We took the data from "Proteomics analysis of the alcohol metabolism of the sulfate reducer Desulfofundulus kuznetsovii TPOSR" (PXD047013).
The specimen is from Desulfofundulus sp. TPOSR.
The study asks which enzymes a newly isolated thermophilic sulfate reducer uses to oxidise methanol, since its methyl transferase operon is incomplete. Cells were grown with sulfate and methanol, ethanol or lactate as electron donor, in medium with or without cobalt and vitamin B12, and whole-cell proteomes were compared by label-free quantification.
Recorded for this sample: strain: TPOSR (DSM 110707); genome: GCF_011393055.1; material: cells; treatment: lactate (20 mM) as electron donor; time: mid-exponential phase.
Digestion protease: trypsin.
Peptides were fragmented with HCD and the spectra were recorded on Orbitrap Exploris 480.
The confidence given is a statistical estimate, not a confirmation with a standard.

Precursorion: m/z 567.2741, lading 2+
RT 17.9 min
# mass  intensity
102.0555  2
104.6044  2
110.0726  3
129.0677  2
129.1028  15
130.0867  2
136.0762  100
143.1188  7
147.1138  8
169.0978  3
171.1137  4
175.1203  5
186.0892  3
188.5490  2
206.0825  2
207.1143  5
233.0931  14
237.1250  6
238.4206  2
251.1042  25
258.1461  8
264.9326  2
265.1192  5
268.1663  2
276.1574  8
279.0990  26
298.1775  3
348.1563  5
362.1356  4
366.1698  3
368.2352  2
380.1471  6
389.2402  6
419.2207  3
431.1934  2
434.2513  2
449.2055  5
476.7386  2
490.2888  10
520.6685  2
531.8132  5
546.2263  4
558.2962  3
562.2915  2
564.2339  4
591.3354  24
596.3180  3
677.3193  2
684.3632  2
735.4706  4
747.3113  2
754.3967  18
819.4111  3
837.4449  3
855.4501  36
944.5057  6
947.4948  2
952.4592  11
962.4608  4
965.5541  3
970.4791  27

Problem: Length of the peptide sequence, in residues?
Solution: Residue count: 9.

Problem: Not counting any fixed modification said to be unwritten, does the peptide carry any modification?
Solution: Nope.

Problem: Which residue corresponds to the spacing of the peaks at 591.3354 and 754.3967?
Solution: Gap of 163.0613 observed, consistent with residue mass 163.0633 for tyrosine (Y).

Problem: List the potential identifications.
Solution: YDTYTTIEK
Confidence: near certain

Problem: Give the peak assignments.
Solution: imm. Y (136.0762), y7 (855.4501), y8 (970.4791), b2 (279.0990), a2 (251.1042), y5 (591.3354), y6 (754.3967), y1-H2O (129.1028), y8-H2O (952.4592), y4 (490.2888), y1 (147.1138), y2 (276.1574), y2-H2O (258.1461), y3 (389.2402), b3 (380.1471), int(TY-CO) (237.1250), int(TYT-H2O) (348.1563), int(TY) (265.1192), b3-H2O (362.1356), y7-H2O(2+) (419.2207), int(TYT) (366.1698), y7-H2O (837.4449), y1-NH3 (130.0867), y8-H2O(2+) (476.7386), imm. E (102.0555)

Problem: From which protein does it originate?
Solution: DRTGG domain-containing protein (SAMN02745219_01242, A0A1M6EMC6, Desulfofundulus thermosubterraneus), residues 304 to 312.

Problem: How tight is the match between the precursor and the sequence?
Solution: The m/z should be 567.2717 in theory, so the error is +4.3 ppm.